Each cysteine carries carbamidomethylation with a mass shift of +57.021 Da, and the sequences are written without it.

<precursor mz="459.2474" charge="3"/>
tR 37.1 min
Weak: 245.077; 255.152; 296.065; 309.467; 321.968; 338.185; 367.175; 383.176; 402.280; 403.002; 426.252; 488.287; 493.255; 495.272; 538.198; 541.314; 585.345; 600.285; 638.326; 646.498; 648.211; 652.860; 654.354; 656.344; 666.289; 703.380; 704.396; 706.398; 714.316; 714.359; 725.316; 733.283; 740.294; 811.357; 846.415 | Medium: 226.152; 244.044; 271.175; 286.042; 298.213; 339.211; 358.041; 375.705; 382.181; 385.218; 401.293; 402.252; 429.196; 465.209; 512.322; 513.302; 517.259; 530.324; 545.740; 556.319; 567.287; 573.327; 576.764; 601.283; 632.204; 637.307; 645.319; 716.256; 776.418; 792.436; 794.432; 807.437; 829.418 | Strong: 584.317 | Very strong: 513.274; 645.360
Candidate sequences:
  RLDQAFDEIIR (prob. 99%)
Modified residues: none
Theoretical neutral mass: 1374.7256 Da
Precursor error: -3.8 ppm
Bonds covered: 6 of 10
From protein: FeaR-family transcriptional regulator (CCNA_00750, A0A0H3C670)
Position in protein: 265-275
Order not shown by the fragments: R1-D3, I9-R11
Explained peaks:
401.293,y3
530.324,y4
645.360,y5
792.436,y6
385.218,b3
513.274,b4
584.317,b5
846.415,b7
271.175,y2-NH3
512.322,y4-H2O
513.302,y4-NH3
495.272,b4-H2O
567.287,b5-NH3
714.359,b6-NH3
556.319,a5
245.077,internal DE

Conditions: The sample derives from Caulobacter vibrioides NA1000. Sample conditions: strain: NA1000; material: whole cells. Digestion of the proteins employed trypsin. Mass spectrometer used: timsTOF Pro.